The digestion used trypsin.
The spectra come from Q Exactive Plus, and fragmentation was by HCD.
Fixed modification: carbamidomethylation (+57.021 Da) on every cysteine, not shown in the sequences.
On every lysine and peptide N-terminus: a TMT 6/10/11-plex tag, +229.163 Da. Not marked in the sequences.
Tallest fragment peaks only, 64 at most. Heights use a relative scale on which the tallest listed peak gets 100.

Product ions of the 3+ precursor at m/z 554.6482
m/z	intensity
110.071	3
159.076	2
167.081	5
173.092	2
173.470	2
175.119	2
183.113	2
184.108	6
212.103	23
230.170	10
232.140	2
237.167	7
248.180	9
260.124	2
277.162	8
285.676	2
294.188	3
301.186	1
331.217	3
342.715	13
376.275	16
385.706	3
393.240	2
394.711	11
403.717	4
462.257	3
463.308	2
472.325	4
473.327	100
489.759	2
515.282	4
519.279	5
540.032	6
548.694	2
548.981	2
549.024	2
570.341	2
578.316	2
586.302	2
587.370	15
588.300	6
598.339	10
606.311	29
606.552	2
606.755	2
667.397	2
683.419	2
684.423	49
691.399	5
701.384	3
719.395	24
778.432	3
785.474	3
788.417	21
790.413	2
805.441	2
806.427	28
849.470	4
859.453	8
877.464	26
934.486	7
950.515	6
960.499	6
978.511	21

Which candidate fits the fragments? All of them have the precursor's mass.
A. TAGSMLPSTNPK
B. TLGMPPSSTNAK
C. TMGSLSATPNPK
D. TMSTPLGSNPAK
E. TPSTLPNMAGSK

Candidate C. b and y ions matched in the spectrum: 6 for A, 2 for B, 17 for C, 3 for D and 3 for E.

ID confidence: 99%
Ions assigned: 159.076 = int. SA, 173.092 = int. AT, 184.108 = int. PN-CO, 212.103 = int. PN, 230.170 = whole tag, 237.167 = y2++, 260.124 = int. SAT, 285.676 = y3-NH3++, 294.188 = y3++, 331.217 = b1, 342.715 = y4++, 376.275 = y1, 393.240 = y5++, 462.257 = b2, 473.327 = y2, 519.279 = b3, 570.341 = y3-NH3, 578.316 = a4, 587.370 = y3, 588.300 = b4-H2O, 606.311 = b4, 667.397 = y4-NH3, 684.423 = y4, 691.399 = a5, 701.384 = b5-H2O, 719.395 = b5, 778.432 = a6, 785.474 = y5, 788.417 = b6-H2O, 806.427 = b6, 849.470 = a7, 859.453 = b7-H2O, 877.464 = b7, 950.515 = a8, 960.499 = b8-H2O, 978.511 = b8